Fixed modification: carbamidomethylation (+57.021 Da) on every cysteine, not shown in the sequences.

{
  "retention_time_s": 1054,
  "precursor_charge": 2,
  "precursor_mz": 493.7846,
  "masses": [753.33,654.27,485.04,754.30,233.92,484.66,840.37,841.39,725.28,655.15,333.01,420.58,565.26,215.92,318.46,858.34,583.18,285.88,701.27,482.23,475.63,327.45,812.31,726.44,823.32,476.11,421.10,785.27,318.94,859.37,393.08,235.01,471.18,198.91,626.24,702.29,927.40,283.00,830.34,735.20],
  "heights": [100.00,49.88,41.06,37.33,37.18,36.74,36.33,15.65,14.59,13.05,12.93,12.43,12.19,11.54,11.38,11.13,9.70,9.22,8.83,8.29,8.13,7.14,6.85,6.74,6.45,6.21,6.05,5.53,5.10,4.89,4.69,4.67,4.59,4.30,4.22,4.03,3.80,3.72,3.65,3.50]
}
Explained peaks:
| m/z | ion |
|---|---|
| 215.92 | y2-H2O |
| 233.92 | y2 |
| 285.88 | b2 |
| 333.01 | y3 |
| 420.58 | b8++ |
| 482.23 | b4 |
| 485.04 | prec-H2O++ |
| 565.26 | b5-H2O |
| 583.18 | b5 |
| 626.24 | a6 |
| 654.27 | b6 |
| 655.15 | b6 13C |
| 701.27 | y7 |
| 702.29 | y7 13C |
| 725.28 | a7 |
| 735.20 | b7-H2O |
| 753.33 | b7 |
| 754.30 | b7 13C |
| 823.32 | b8-NH3 |
| 830.34 | y8 |
| 840.37 | b8 |
| 841.39 | b8 13C |
Proposed sequence: REPVTAVSK
Confidence in the match: 99%
Not ruled out: nothing close
Molecular formula: C42H75N13O14
Calculated monoisotopic mass: 985.5556 Da
Mass error: -1.0 ppm
Matched intensity: 76%
Order not fixed by the main ion series: P3-V4

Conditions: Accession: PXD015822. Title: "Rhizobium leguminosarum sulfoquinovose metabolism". In terms of species, the sample is from Rhizobium cf. leguminosarum. Experimental condition: material: whole cell lysate; treatment: sulfoquinovose. The proteins were cleaved with trypsin. Setup: LTQ Orbitrap Elite, CID. Expect fragment mass errors of up to 0.5 m/z.